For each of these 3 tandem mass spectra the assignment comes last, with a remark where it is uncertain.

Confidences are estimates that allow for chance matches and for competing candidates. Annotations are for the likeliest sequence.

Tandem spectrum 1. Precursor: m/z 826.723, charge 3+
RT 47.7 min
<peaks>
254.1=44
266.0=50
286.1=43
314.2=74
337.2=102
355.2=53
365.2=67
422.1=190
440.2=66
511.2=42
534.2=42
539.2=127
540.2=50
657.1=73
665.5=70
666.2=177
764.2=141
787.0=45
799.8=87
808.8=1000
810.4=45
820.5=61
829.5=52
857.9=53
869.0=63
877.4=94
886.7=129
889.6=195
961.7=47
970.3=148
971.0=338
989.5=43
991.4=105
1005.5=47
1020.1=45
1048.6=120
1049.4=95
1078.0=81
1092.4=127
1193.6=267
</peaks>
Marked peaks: y3 +SC(cam)R = 422.1; y5²⁺ +FC(cam) = 365.2; y9 = 1193.6; y13²⁺ = 808.8; y16²⁺ +KVP = 971.0; b5 = 666.2; y12-H2O²⁺ = 764.2; y13-H2O²⁺ = 799.8
Candidates, best first: {"QFFDKVPAKHSYGMLFC(cam)SC(cam)R": "likely"}

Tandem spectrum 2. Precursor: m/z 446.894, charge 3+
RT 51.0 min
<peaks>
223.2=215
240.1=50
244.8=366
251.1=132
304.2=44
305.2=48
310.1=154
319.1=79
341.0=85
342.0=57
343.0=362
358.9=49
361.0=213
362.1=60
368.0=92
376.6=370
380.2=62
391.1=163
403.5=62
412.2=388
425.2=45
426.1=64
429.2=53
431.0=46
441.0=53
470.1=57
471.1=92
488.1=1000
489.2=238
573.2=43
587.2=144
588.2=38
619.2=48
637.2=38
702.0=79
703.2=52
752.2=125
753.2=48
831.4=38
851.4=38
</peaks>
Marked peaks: y6²⁺ = 376.6; y6³⁺ = 251.1; b2 +ED = 244.8; b6²⁺ = 368.0; y5-NH3 = 587.2; b4-H2O or y4-H2O = 471.1
Candidates, best first: {"EDIMVM(ox)DTKLK": "possible", "EDIM(ox)VMDTKLK": "unlikely"}
Localization is not certain.

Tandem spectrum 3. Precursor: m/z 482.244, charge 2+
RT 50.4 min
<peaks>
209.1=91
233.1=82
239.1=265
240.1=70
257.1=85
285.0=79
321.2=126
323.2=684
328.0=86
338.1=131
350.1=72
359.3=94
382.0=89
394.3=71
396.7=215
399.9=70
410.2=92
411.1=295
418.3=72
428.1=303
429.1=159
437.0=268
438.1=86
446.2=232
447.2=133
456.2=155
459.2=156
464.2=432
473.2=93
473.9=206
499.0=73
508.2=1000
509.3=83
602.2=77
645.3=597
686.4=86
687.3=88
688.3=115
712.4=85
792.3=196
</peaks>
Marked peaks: y2 +YR = 338.1; y3 +V = 437.0; y4 +A = 508.2; y5 +H = 645.3; y5²⁺ = 323.2; y6 +F = 792.3; y6²⁺ = 396.7; b4 = 456.2; a4 = 428.1; prec-H2O²⁺ = 473.2; y4 isotope = 509.3
Candidates, best first: {"GNFHAVYR": "probable"}

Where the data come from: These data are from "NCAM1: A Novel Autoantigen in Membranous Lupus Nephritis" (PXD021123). The sample was taken from Homo sapiens. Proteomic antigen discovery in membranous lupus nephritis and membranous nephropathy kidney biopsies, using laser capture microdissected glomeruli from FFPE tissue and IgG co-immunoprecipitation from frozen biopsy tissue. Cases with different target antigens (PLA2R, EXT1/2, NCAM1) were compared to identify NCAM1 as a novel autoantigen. Proteins were proteolysed with trypsin. The instrument used was Orbitrap Fusion Lumos. The fragment scans are low resolution (about ±0.5 m/z).